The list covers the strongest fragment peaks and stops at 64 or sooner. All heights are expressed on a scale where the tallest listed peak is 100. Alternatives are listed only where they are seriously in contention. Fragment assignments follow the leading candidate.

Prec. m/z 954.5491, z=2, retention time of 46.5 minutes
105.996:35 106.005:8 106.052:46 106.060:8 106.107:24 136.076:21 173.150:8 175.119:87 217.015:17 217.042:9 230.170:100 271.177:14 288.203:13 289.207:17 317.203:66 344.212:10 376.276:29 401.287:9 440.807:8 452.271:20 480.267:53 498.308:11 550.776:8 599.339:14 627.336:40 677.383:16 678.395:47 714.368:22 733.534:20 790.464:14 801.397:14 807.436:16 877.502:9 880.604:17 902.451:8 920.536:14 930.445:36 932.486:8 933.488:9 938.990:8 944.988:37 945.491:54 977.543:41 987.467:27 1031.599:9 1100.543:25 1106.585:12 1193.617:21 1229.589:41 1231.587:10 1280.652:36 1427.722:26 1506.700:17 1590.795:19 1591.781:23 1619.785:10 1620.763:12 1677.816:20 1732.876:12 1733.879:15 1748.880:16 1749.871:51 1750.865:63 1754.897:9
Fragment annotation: Y immonium (136.076), whole tag (230.170), b1 (344.212), y1 (376.276), b4 (677.383), y2 (733.534), b5 (790.464), b6 (877.502), y3 (880.604), y4 (1031.599)
Proposed sequence: [+229.1629]-NYGLLSC[+47.9847]FK[+229.1629]K[+229.1629]
Assignment confidence: 40%
Other contenders: none of these [60%]

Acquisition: The biological source of the sample is Rattus norvegicus. The sample: material: adenohypophysis; multiplexed conditions: negative control and GnRH (gonadorelin) treated. The sample was digested using trypsin. The measurements used Q Exactive HF as the mass spectrometer and HCD for fragmentation.